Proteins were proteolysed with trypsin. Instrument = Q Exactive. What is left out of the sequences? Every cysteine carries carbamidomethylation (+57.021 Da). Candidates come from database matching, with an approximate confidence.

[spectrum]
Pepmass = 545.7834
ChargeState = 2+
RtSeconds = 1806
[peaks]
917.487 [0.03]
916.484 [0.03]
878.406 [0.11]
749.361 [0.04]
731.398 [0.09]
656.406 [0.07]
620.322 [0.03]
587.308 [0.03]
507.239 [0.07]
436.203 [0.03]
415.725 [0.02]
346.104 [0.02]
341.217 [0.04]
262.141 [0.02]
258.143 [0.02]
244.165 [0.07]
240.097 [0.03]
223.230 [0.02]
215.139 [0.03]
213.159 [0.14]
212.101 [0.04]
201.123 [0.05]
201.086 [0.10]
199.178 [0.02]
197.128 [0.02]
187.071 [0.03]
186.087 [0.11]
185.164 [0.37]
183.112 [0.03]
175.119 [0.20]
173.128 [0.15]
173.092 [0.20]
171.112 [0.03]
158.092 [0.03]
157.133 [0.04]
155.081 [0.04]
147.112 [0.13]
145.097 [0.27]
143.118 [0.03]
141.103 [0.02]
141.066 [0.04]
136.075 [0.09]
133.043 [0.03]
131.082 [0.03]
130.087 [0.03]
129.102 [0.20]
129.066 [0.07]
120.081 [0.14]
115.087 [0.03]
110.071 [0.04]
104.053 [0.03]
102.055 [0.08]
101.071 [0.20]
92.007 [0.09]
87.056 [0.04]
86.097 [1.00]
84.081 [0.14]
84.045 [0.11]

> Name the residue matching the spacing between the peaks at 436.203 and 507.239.
The step is 71.036; alanine (A) has residue mass 71.037 and matches it.

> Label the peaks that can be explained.
147.112 [y1], 262.141 [y2], 436.203 [y4], 507.239 [y5], 620.322 [y6], 749.361 [y7], 878.406 [y8], 213.159 [b2], 129.102 [y1-H2O], 130.087 [y1-NH3], 185.164 [a2], 84.045 [immonium E-H2O], 84.081 [immonium K-NH3], 86.097 [immonium L/I], 102.055 [immonium E]

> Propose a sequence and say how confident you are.
- VLEEIASSDK	almost certain, 99%

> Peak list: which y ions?
y1, y2, y4, y5, y6, y7 and y8.

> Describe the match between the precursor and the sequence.
Calculated m/z 545.7850 implies an error of -2.9 ppm.